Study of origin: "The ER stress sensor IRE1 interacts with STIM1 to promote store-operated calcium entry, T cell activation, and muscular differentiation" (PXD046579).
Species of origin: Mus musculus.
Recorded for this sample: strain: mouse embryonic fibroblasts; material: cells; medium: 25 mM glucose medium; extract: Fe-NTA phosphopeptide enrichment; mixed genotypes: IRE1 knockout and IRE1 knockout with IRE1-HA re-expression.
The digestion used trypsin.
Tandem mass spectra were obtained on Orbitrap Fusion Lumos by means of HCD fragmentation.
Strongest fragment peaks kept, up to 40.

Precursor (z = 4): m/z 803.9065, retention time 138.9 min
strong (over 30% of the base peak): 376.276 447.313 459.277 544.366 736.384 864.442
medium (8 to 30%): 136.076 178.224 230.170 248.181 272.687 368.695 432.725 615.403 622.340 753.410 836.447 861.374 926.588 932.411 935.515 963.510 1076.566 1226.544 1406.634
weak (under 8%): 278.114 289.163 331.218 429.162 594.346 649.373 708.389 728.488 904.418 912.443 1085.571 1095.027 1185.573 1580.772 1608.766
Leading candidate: (+229.16)-TQYNQVPSEDFERAPQS(+79.97)PTLAPAK(+229.16) 95%
Modified residues: a TMT 6/10/11-plex tag on the N-terminus, phosphorylation on S17 and a TMT 6/10/11-plex tag on K24
Molecular formula: C133[13C]8H221N34[15N]2O47P
Mass error: +0.4 ppm
Neutral mass: 3211.597 Da
Residues whose order the peaks leave open: P7-R13, A14-S17, P18-T19
Peak identities: 376.28 y1 +K(+229.16), 447.31 y2 +A, 544.37 y3 +P, 272.69 y3(2+), 615.40 y4 +A, 728.49 y5 +L, 926.59 y7 +PT, 331.22 b1 +(+229.16)-T, 459.28 b2 +Q, 622.34 b3 +Y, 736.38 b4 +N, 864.44 b5 +Q, 963.51 b6 +V, 912.44 b13(2+), 1076.57 y8-NH3, 1095.03 b17-H3PO4(2+), 594.35 a3, 708.39 a4, 836.45 a5, 935.52 a6, 278.11 internal-YN, 429.16 internal-PSED, 136.08 imm(Y), 230.17 tag ion